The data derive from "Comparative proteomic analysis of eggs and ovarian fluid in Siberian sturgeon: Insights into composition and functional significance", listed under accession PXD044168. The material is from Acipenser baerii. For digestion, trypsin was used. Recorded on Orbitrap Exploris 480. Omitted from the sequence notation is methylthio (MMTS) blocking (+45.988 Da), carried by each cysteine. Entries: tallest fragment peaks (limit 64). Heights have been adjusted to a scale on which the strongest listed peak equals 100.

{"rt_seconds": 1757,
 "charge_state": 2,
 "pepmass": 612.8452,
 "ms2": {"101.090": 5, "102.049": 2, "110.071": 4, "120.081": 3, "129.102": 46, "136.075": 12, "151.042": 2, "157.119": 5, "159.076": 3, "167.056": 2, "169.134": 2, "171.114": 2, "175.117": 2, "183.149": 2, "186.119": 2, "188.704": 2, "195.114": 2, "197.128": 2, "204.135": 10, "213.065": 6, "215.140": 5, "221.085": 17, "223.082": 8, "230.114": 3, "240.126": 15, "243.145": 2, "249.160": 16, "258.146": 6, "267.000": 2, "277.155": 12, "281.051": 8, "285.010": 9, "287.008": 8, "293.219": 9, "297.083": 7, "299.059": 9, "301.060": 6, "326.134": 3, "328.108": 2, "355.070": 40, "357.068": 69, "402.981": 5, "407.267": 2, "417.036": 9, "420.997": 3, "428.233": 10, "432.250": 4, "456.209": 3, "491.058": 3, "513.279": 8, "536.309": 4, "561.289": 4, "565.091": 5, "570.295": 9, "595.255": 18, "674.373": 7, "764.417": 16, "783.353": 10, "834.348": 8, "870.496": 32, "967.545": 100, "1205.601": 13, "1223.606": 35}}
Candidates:
#1 KEPPVLELDGK (99%)
Mods: none; Chemical formula: C55H93N13O18; Theoretical neutral mass: 1223.6762 Da; Precursor mass error: -0.2 ppm; Share of listed intensity explained: 32%; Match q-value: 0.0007; Protein match: Adenylyl cyclase-associated protein (EOD39_19378, A0A444UYF2); Location: 760-770; Precursor neutral mass: 1223.676 Da
Fragment ions:
  204.14 y2
  432.25 y4
  561.29 y5
  674.37 y6
  870.50 y8
  967.55 y9
  258.15 b2
  129.10 y1-H2O
  407.27 internal-PPVL
  536.31 internal-PPVLE